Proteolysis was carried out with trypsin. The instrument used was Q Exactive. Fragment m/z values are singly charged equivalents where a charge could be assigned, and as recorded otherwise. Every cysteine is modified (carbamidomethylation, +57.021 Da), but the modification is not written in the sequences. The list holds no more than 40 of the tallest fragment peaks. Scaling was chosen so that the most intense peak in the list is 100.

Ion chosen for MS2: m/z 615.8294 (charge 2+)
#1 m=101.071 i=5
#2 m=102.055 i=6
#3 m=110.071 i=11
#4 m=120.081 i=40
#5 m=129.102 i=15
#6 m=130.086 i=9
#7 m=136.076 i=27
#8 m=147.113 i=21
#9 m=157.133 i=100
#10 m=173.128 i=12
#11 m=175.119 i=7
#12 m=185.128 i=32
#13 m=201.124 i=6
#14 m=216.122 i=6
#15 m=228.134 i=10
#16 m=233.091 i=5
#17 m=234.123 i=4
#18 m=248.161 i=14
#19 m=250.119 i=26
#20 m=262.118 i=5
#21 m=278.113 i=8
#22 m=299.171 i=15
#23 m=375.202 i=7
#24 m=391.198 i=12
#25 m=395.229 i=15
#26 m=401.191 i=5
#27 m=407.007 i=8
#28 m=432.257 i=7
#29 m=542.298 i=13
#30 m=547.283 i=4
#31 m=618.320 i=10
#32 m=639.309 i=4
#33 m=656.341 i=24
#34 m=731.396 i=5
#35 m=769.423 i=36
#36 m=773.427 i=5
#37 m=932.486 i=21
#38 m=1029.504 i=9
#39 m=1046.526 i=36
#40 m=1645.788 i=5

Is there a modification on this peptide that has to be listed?
None.

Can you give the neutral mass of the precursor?
1229.644 Da, where the mass equals 2 times (m/z − 1.00728).

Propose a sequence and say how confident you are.
ALNYLNFFTK
How sure: 99%

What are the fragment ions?
120.081 → F immonium
129.102 → y1-H2O
130.086 → y1-NH3
136.076 → Y immonium
147.113 → y1
157.133 → a2
185.128 → b2
228.134 → internal LN
234.123 → internal NF-CO
248.161 → y2
250.119 → internal NY-CO
262.118 → internal NF
278.113 → internal NY
299.171 → b3
375.202 → internal LNF
391.198 → internal LNY
395.229 → y3
542.298 → y4
639.309 → y5-NH3
656.341 → y5
769.423 → y6
932.486 → y7
1029.504 → y8-NH3
1046.526 → y8